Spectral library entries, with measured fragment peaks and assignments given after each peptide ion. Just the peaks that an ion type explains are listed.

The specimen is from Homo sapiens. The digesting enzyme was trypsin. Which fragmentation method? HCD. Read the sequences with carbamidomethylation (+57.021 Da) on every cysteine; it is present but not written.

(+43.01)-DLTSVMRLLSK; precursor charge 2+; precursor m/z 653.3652
104.053 8 Imm-M
129.103 37 y1-H2O
130.087 25 y1-NH3
147.113 41 y1
187.145 8 LT-CO internal
201.123 18 LS internal
215.139 5 LT internal
216.135 12 y2-H2O
234.145 59 y2
244.130 10 a2
272.124 56 b2
347.229 9 y3
355.162 13 b3-H2O
373.172 19 b3
442.192 17 b4-H2O
467.281 13 y8 2+
517.807 41 y9 2+
541.267 11 b5-H2O
565.341 10 y10-H2O 2+
574.350 46 y10 2+
616.413 17 y5
644.362 11 parent-H2O 2+
644.851 16 parent-NH3 2+
747.455 50 y6
846.524 27 y7
915.552 5 y8-H2O
916.537 10 y8-NH3
933.556 100 y8
1034.606 61 y9
1044.583 13 a9
1072.580 30 b9
1159.604 12 b10
Est. probability: 0.99